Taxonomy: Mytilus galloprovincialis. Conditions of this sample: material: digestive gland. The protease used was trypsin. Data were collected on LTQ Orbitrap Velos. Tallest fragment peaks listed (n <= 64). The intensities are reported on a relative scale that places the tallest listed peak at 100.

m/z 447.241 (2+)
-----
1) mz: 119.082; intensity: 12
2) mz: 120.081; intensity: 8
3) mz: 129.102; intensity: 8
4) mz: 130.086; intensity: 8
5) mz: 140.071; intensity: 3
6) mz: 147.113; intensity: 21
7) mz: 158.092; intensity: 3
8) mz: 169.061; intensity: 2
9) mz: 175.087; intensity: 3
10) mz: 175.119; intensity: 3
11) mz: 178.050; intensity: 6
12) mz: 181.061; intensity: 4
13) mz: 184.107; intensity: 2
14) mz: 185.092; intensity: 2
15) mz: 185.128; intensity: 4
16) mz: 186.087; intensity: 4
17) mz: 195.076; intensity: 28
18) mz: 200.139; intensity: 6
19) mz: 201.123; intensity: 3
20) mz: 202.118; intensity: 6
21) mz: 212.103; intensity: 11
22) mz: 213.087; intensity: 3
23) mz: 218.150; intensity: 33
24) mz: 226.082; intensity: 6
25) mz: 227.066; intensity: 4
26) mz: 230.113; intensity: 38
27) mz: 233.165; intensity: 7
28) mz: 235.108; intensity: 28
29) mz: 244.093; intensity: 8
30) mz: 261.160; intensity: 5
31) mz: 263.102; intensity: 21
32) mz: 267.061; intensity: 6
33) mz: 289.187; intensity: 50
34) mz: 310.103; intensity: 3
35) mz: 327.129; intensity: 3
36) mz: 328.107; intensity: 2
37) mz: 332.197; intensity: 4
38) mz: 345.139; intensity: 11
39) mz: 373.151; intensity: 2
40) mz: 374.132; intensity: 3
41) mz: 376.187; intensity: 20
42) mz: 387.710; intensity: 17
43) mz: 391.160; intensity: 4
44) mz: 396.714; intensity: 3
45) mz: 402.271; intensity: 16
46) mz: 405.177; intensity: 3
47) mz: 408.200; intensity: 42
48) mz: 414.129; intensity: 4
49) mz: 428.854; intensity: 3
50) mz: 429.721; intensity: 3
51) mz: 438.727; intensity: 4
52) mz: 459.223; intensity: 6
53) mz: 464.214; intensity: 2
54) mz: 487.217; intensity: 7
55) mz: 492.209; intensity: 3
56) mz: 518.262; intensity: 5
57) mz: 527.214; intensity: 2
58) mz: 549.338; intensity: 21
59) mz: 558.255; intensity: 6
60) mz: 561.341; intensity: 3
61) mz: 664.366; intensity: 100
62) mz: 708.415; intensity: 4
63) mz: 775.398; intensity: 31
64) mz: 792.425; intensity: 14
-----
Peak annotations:
- y1, 147.113
- y2, 218.150
- y3, 289.187
- y4, 402.271
- y5, 549.338
- y6, 664.366
- y7, 792.425
- y7(2+), 396.714
- b2, 230.113
- b3, 345.139
- b4, 492.209
- y1-H2O, 129.102
- y1-NH3, 130.086
- y2-H2O, 200.139
- y2-NH3, 201.123
- y7-NH3, 775.398
- y7-H2O(2+), 387.710
- b2-H2O, 212.103
- b2-NH3, 213.087
- b3-H2O, 327.129
- a2, 202.118
- a4, 464.214
- p-NH3(2+), 438.727
- internal-IA, 185.128
- internal-FI-CO, 233.165
- internal-DF-CO, 235.108
- internal-QD, 244.093
- internal-FI, 261.160
- internal-DF, 263.102
- internal-FIA, 332.197
- internal-DFI, 376.187
- internal-QDF, 391.160
- imm. F, 120.081
Top candidate: TQDFIAAK
Conf.: firm, 99%
Modified residues: none; Chemical formula: C40H64N10O13; Explained intensity: 74%; Bonds covered: 7 of 7; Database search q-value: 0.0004; Organism: Mytilus galloprovincialis; Order not fixed by the main ion series: none